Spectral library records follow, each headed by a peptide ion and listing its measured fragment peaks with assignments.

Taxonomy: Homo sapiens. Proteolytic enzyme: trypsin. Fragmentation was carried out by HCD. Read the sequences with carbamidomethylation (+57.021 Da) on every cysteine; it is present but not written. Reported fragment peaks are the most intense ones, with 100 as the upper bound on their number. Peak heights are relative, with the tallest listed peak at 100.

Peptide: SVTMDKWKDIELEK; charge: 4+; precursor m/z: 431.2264
113.0717	3	?
114.0921	15	?
128.1077	2	?
129.1029	33	y1-18
130.0661	2	?
130.0869	14	y1-17
132.0816	1	?
139.0872	3	?
147.1134	14	y1
157.0979	45	?
159.0921	5	imm W
159.1135	100	a2
170.0606	3	?
173.1292	2	int(VT-28)
184.1094	1	?
187.0906	3	?
187.1086	10	b2
195.1138	1	?
197.1294	3	?
201.1242	9	int(VT)
205.1015	22	int(TM-28)
208.9537	2	?
209.0929	4	?
210.9508	1	?
215.0857	2	int(TM-18)
215.1398	5	int(IE-28)
222.1248	2	?
225.1246	1	int(IE-18)
226.1195	15	?
227.1033	1	?
229.1193	3	int(DI)
233.0964	5	int(TM)
240.1352	5	?
243.1347	7	int(IE)
244.1300	10	int(DK)
247.0763	2	int(MD)
258.1459	13	y2-18
270.1637	2	?
276.1568	8	y2
283.1412	3	?
288.1572	1	b3
298.1561	8	?
315.1829	5	int(KW)
325.1902	2	?
343.0172	1	?
348.1239	2	int(TMD)
356.2191	1	int(IEL)
358.1623	6	int(DIE)
361.0272	3	?
375.1718	2	int(MDK)
389.2412	13	y3
402.2162	2	?
412.1999	3	?
413.1929	1	?
443.2765	1	int(KWK)
468.2508	2	?
471.2465	2	int(DIEL)
476.2162	1	int(TMDK)
486.2620	2	int(KDIE)
500.2734	6	y4-18
506.9316	1	?
508.2781	2	?
512.5996	1	y12^3
512.9324	2	y12^3 isotope
518.2842	8	y4
530.7849	1	y8^2
540.2957	1	?
558.3079	3	int(DKWK)
561.2493	4	int(MDKW)
586.3232	2	y9-17^2
594.8380	8	y9^2
599.3453	2	?
631.3691	11	y5
643.3423	2	y10-18^2
643.8427	2	y10-17^2
652.3524	9	y10^2
655.3228	4	?
662.3003	3	?
673.3335	2	?
717.8720	5	y11^2
728.3874	3	y6-18
746.3962	17	y6
749.3986	2	?
768.3982	2	y12^2
784.3716	1	?
785.4177	1	?
786.4257	2	?
800.4310	1	?
874.4912	10	y7
897.4522	2	?
913.5163	1	?
914.4691	2	?
915.4644	4	?
1028.5284	2	?
1042.5651	2	y8-18
1043.5641	2	y8-18 isotope
1046.5120	1	?
1060.5713	11	y8
1157.5900	2	?
1158.5857	2	?
Posterior probability: 0.99

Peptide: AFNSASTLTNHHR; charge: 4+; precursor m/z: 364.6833
110.0719	17	imm H
112.0875	3	imm R-17
113.0716	3	?
115.0508	2	?
116.0712	8	?
120.0813	100	imm F
129.0661	3	?
129.1027	7	?
131.0819	6	int(SA-28)
136.0766	3	?
142.1231	3	?
143.0820	6	?
153.0664	3	?
156.0773	6	?
157.0613	7	?
157.1087	2	y1-18
158.0930	4	y1-17
159.0767	3	int(SA)
161.0925	4	int(ST-28)
169.1340	3	?
171.0769	4	int(ST-18)
174.0880	7	int(NS-28)
175.1194	48	y1
184.0720	6	int(NS-18)
185.0559	3	?
187.1447	22	int(TL-28)
187.5951	2	?
189.0876	5	int(ST)
191.1183	48	a2
196.6012	3	?
197.1292	3	int(TL-18)
201.5930	4	?
202.0825	16	int(NS)
210.1059	9	?
215.1389	7	int(TL)
217.0976	8	?
219.1133	18	b2
225.1225	10	y3^2
228.0984	5	?
233.1296	2	?
238.1556	7	?
245.0923	5	?
251.1505	3	?
252.1095	3	int(NH)
252.1462	4	?
255.1095	3	int(NSA-18)
256.0887	3	?
262.1193	12	int(FN)
265.1175	3	?
266.1496	4	?
273.1191	4	int(NSA)
273.6309	4	y4-17^2
275.1257	4	int(HH)
277.1408	3	?
282.1437	6	y4^2
284.1616	5	?
294.1681	7	y2-18
295.1499	3	y2-17
309.1559	3	?
312.1786	44	y2
314.1141	3	?
315.1495	5	b3-18
323.6627	4	y5-18^2
324.1554	9	y5-17^2
331.1412	6	?
332.6678	19	y5^2
337.6588	3	?
347.1680	3	?
353.1545	3	int(TNH)
375.1668	8	?
377.1441	2	?
380.2085	4	y6-18^2
380.7000	5	y6-17^2
389.2101	15	y6^2
392.1944	4	a4
402.1772	9	b4-18
420.1885	12	b4
422.2165	3	?
430.7286	6	y7-18^2
439.7365	3	y7^2
440.2362	3	y7^2 isotope
448.2207	2	?
449.2382	23	y3
456.7282	10	?
465.2401	17	?
474.2522	3	?
474.7428	4	?
480.2493	3	?
483.2506	5	y8^2
490.2179	3	int(TNHH)
529.2306	3	?
546.2540	6	y4-17
563.2812	25	y4
620.3061	2	?
646.3183	3	y5-18
647.3029	9	y5-17
664.3288	46	y5
760.3948	2	?
777.4131	11	y6
929.4736	5	?
Posterior probability: 0.99

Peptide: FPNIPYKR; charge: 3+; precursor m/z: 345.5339
120.0819	100	imm F
125.0721	1	?
127.0877	1	?
129.1033	2	?
136.0766	2	imm Y
167.0827	5	?
175.1203	13	y1
183.1146	1	?
184.1095	5	int(PN-28)
200.1409	11	int(NI-28)
212.1046	56	int(PN)
217.1349	2	a2
228.1355	2	int(NI)
233.1300	2	int(PY-28)
245.1302	1	b2
261.1253	1	int(PY)
280.1682	1	?
282.1708	7	y4^2
286.1898	2	y2-17
288.2049	5	?
296.5103	12	y7^3
297.1935	2	?
303.2163	5	y2
325.1894	11	int(PNI)
338.7135	2	y5^2
379.2078	1	?
387.2230	1	y6-17^2
389.2218	1	int(PYK)
395.7347	4	y6^2
403.2343	2	?
435.7490	5	y7-17^2
444.2623	22	y7^2
449.2556	1	y3-17
466.2814	7	y3
545.3282	1	?
546.3055	4	y4-17
563.3344	85	y4
589.3143	2	?
676.4190	16	y5
773.4352	3	y6-17
790.4626	18	y6
801.4315	4	?
Posterior probability: 0.99

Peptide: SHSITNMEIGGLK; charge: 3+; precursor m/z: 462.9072
110.0715	9	imm H
120.0811	4	?
129.1024	16	y1-18
130.0864	10	y1-17
147.1129	21	y1
159.0917	4	?
167.0554	4	?
170.0603	7	?
173.1287	5	int(SI-28)
175.1191	8	?
192.1112	5	?
197.1286	5	int(IT-18)
198.0879	3	int(TN-18)
199.1135	4	?
199.1806	8	?
201.1235	4	int(SI)
208.0722	4	?
215.1392	5	int(IT)
216.0975	4	int(TN)
225.0983	37	b2
228.1343	13	int(IGG)
233.0948	3	int(ME-28)
240.6320	5	?
243.1346	3	int(EI)
244.1649	3	y5^2
246.1566	5	?
254.6299	2	b5-18^2
260.1966	11	y2
261.0903	6	int(ME)
272.1723	2	?
282.1453	2	?
294.1192	13	b3-18
311.6515	2	b6-18^2
312.1298	21	b3
313.2230	11	?
317.2181	12	y3
329.1910	3	?
339.1675	7	?
339.6644	4	?
341.0173	3	?
341.2178	3	int(IGGL)
348.1738	3	?
357.1763	4	int(EIGG)
359.0284	42	?
363.6660	6	?
366.1840	3	?
370.7250	6	?
374.2401	88	y4
377.6634	3	b7-17^2
379.2069	2	?
383.2146	17	?
386.1766	2	b7^2
397.2185	4	a4
407.2038	20	b4-18
416.2133	3	int(SITN)
425.2131	14	b4
429.0887	20	?
435.2258	3	?
442.1844	3	b8-17^2
442.2722	6	?
445.1196	3	?
482.2368	2	?
487.3242	100	y5
490.2398	3	?
496.3004	10	?
508.2506	21	b5-18
509.2624	4	?
526.2625	11	b5
544.3210	9	?
571.3209	3	?
594.2969	3	?
595.2875	3	?
598.3562	30	y6-18
604.2861	4	?
605.2700	3	?
609.3865	4	?
612.3074	2	a6
616.3665	60	y6
622.2944	26	b6-18
640.3056	43	b6
643.3873	5	?
648.3098	2	?
666.3196	42	?
683.4232	4	?
695.3517	8	?
696.3582	15	?
711.3849	2	?
714.3656	4	?
740.4418	12	?
747.4066	18	y7
753.3350	5	b7-18
754.3214	3	b7-17
771.3473	15	b7
777.2167	5	?
855.3688	2	?
861.4520	5	y8
865.3586	3	?
882.3795	2	b8-18
883.3619	13	b8-17
900.3867	10	b8
Posterior probability: 0.99

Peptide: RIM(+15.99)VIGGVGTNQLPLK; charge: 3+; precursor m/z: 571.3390
110.0723	8	?
116.0716	4	?
120.0820	10	?
129.1034	20	y1-18
130.0874	9	y1-17
131.0825	5	int(GT-28)
133.0620	7	?
136.0766	5	?
147.1140	26	y1
159.0779	6	int(GT)
161.0931	4	?
169.0986	5	?
171.0778	5	?
173.0760	2	?
173.1301	9	?
175.1202	6	?
183.1506	10	int(LP-28)
185.1665	29	int(VI-28)
186.1250	4	?
189.0884	4	?
201.1252	5	?
209.1195	8	b3^2
211.1451	8	int(LP)
213.0888	4	?
213.1614	8	int(VI)
236.0717	6	?
243.1111	9	int(NQ)
244.1670	4	?
260.1991	18	y2
270.1943	2	b2
284.1267	4	?
301.1988	15	?
315.1977	7	b5^2
324.1518	3	?
343.7072	8	b6^2
344.1576	2	int(TNQ)
357.2526	76	y3
372.2175	6	b7^2
401.1826	4	int(GTNQ)
407.7532	4	?
417.2311	20	b3
418.2415	3	?
426.7549	19	y8-18^2
462.7437	4	?
470.3379	15	y4
476.2889	2	y9-18^2
488.3060	18	a4
496.2574	4	?
501.7523	15	?
514.2659	4	?
516.3009	50	b4
548.8051	5	b11-18^2
553.2582	8	?
581.3719	4	y5-17
598.3947	8	y5
601.3904	6	a5
601.7841	8	?
609.8434	4	?
612.8358	5	b12-18^2
613.3261	6	b12-17^2
621.8390	4	b12^2
622.4141	4	?
629.3863	24	b5
640.3240	4	?
644.4178	8	?
651.4340	6	?
679.4330	20	b7-64
684.8864	5	?
686.4088	17	b6
692.3448	2	?
693.8901	24	?
695.4160	5	y6-17
712.4427	23	y6
715.4341	5	a7
724.3289	5	?
743.4301	100	b7
750.5072	10	?
751.4011	13	?
759.4388	5	?
773.3843	6	?
778.5045	9	b8-64
813.4871	14	y7
814.5010	21	a8
823.4011	2	?
834.4116	4	?
835.5132	5	?
842.4982	22	b8
852.4986	20	y8-18
870.5121	54	y8
899.5251	11	b9
940.4680	5	?
945.5467	6	?
1003.5014	4	?
1046.5906	9	?
1065.6156	9	y11-18
1083.6301	9	y11
1105.5021	2	?
1117.6390	6	?
1127.5781	4	?
1218.6589	4	?
Posterior probability: 0.99